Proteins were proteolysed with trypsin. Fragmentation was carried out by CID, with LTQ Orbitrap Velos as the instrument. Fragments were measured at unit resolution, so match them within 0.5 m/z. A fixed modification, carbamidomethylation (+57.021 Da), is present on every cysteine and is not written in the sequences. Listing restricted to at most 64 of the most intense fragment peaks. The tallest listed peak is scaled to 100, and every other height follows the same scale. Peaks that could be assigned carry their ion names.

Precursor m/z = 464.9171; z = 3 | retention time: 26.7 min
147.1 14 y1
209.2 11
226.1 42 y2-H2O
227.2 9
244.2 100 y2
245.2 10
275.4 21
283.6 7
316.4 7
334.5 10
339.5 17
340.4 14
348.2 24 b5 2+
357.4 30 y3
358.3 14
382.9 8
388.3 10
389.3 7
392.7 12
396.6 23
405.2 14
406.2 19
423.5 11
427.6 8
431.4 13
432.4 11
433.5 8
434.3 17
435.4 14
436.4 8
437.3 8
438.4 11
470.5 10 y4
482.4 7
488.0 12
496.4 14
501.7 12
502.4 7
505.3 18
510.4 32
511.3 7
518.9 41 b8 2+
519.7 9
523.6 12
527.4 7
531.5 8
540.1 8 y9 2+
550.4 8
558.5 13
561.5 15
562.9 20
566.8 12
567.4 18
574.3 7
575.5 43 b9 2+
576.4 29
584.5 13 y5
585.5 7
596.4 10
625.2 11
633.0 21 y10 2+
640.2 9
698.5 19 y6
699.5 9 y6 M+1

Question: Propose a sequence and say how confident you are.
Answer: KWHNENNLLPK, probability 99%

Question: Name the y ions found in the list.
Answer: y1, y2, y3, y4, y5, y6, y9 and y10.